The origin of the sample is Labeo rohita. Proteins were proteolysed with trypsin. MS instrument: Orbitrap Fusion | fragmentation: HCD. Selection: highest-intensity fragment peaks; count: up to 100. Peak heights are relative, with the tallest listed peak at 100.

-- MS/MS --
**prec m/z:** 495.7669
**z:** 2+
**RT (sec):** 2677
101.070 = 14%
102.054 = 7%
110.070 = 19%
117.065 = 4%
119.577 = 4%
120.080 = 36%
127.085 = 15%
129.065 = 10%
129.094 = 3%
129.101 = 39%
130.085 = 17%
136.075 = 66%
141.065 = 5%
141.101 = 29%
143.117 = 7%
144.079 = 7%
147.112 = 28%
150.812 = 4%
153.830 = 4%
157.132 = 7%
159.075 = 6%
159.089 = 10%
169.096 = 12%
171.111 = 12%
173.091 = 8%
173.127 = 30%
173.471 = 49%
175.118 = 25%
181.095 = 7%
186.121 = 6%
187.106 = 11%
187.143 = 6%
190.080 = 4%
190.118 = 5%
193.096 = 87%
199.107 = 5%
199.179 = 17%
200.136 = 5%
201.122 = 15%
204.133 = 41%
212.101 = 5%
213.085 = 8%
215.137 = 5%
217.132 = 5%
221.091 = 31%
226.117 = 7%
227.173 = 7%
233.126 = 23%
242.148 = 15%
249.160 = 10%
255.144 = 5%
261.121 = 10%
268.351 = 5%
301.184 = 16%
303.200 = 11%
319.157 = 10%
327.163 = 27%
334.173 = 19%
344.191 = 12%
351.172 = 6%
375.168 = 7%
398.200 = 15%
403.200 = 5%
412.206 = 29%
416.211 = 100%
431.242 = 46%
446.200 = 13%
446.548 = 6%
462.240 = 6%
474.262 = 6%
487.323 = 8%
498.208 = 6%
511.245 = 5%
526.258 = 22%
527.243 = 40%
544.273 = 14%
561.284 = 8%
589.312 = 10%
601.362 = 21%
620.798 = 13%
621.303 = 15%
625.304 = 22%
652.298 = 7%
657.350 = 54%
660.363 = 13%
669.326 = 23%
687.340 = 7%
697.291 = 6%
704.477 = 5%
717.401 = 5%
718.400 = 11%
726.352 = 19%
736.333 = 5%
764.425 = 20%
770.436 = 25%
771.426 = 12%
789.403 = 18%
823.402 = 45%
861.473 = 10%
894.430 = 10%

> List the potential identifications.
GYILQPDGK (prob. 0.99)

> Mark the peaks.
- 101.070: imm(Q)
- 129.101: y1-H2O
- 130.085: y1-NH3
- 136.075: imm(Y)
- 147.112: y1
- 186.121: y2-H2O
- 187.106: y2-NH3
- 193.096: a2
- 204.133: y2
- 221.091: b2
- 319.157: y3
- 334.173: b3
- 398.200: y4-H2O
- 416.211: y4
- 526.258: y5-H2O
- 527.243: y5-NH3
- 544.273: y5
- 657.350: y6
- 770.436: y7

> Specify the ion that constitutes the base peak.
The m/z 416.211 peak is y4, meaning the last 4 residues (PDGK), charge 1+.

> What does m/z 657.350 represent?
The annotation at m/z 657.350 is y6, which stands for the last 6 residues (LQPDGK), charge 1+.

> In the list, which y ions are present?
y1, y2, y3, y4, y5, y6 and y7.

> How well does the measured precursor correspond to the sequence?
The error is +1.1 ppm relative to the theoretical m/z of 495.7664.